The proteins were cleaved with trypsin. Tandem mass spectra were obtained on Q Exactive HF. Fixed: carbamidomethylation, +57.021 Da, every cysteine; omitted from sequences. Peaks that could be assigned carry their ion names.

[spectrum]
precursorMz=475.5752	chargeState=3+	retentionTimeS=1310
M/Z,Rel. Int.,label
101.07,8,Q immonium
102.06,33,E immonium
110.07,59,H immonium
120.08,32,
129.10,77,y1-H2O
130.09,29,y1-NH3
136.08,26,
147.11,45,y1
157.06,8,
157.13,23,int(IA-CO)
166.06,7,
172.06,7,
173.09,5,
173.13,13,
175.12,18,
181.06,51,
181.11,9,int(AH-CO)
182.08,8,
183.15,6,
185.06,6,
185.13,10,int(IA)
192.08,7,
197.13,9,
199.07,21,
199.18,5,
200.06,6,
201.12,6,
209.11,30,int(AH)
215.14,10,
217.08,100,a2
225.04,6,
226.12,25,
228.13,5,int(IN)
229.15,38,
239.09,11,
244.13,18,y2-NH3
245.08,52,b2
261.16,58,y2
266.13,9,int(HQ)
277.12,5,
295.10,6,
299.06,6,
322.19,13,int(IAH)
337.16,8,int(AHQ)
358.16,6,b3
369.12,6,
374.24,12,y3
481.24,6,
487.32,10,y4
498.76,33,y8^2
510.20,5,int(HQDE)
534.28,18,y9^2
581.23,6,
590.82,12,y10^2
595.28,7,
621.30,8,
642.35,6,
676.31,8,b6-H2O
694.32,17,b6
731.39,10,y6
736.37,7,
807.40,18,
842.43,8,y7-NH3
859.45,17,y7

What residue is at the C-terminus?
Residue: lysine (K).

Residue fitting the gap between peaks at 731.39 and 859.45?
The spacing of 128.06 matches glutamine (Q), whose residue mass is 128.06.

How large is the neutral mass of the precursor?
1423.704 Da = 3 × (m/z − 1.00728).

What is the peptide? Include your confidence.
DEIAHQDELINK
Conf.: 99%
Close rivals: none

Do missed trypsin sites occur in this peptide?
Missed cleavages: none.

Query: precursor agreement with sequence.
The calculated m/z is 475.5721, so the error is +6.6 ppm.

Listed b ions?
b2, b3 and b6.